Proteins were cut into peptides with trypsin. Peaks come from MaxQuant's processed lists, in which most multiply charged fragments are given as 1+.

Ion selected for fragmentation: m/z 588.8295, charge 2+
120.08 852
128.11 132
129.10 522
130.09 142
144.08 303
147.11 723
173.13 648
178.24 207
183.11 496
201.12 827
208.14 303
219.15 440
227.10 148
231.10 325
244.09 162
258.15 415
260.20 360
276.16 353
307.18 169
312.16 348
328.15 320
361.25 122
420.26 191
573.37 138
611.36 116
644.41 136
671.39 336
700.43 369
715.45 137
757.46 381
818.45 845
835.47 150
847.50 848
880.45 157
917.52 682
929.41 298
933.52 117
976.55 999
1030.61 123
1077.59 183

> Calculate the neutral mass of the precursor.
Result 1175.644 Da; calc: (m/z − 1.00728) × 2.

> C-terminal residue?
Lysine, written K.

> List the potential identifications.
VTEFIPETLK
Probability: 0.99
Runners-up: n/a

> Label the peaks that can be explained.
immonium F 120.08, y1-H2O 129.10, y1-NH3 130.09, y1 147.11, a2 173.13, b2-H2O 183.11, b2 201.12, internal PE 227.10, internal TE 231.10, y2 260.20, b3-H2O 312.16, internal PET 328.15, y3 361.25, y6 700.43, y7 847.50, y8 976.55, y9 1077.59

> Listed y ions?
y1, y2, y3, y6, y7, y8 and y9.

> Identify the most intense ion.
The ion y8 gives the peak at m/z 976.55; it corresponds to the last 8 residues (EFIPETLK), charge 1+.

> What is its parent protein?
Nucleic acid dioxygenase ALKBH1 (LOC113495625, A0A7E5VPJ6, Trichoplusia ni), residues 44 to 53.

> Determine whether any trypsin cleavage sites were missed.
No.